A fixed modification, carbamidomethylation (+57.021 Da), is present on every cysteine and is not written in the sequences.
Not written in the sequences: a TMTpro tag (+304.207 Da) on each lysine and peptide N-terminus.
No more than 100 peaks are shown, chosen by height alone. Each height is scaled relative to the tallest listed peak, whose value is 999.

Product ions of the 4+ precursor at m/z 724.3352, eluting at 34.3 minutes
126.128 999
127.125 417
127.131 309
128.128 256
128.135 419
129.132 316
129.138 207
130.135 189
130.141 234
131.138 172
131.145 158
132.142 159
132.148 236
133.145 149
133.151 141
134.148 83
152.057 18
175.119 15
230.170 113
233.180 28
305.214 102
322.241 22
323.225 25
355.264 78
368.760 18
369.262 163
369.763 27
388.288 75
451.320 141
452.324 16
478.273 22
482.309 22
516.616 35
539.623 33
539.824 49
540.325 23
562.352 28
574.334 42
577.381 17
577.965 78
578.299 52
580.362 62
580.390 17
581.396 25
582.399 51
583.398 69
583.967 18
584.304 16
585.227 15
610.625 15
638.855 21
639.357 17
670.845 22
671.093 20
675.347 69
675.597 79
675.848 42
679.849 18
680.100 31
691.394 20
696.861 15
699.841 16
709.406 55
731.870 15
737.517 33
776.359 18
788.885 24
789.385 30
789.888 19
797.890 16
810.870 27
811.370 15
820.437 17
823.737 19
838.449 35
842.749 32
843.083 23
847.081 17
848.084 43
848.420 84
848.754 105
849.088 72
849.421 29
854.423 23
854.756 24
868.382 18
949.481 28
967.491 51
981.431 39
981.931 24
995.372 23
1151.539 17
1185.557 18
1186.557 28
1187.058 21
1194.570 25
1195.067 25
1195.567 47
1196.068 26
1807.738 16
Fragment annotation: y1 (451.320), y2 (580.362), y3 (709.406), y4 (838.449), y5 (967.491), b1 (737.517), b1++ (369.262), b3++ (482.309), b4++ (539.824), y2-H2O (562.352), y3-H2O (691.394), y4-H2O (820.437), y5-H2O (949.481), y7-H3PO4 (1151.539), y10-H3PO4++ (776.359), b5-H3PO4++ (574.334), b6-H3PO4++ (638.855), parent-H3PO4++++ (699.841), whole tag (305.214), reporter (126.128), reporter (127.125), reporter (127.131), reporter (128.128), reporter (128.135), reporter (129.132), reporter (129.138), reporter (130.135), reporter (130.141), reporter (131.138), reporter (131.145), reporter (132.142), reporter (132.148), reporter (133.145), reporter (133.151), reporter (134.148), b1++ isotope (369.763), y1 isotope (452.324), b4++ isotope (540.325), b6-H3PO4++ isotope (639.357)
Possible peptides: {"KPEDS[+79.9663]ERDS[+79.9663]DEEEEK": 0.99}
PTMs: phosphorylation on S5 and phosphorylation on S9 | Molecular formula: C95[13C]21H189N23[15N]6O51P2 | Calculated monoisotopic mass: 2893.3089 Da | Precursor mass error: +1.0 ppm | Intensity explained: 72% | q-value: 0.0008 | Precursor neutral mass: 2893.312 Da | Order not shown by the fragments: P2-E3, S5-D10

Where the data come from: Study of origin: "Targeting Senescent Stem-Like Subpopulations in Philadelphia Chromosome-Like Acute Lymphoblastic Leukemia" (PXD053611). Sample from Mus musculus. Experimental condition: run type: fraction series; material: leukemia cells from xenograft; health: CRLF2-rearranged Ph-like B-cell acute lymphoblastic leukemia; treatment: ruxolitinib in vivo; extract: TiO2 phosphopeptide enrichment; mixed channels: ruxolitinib 0, 3, 7, 28, 56 days in two xenograft models; fraction: 20. Digestion protease: trypsin. Which instrument and fragmentation? Q Exactive HF and HCD.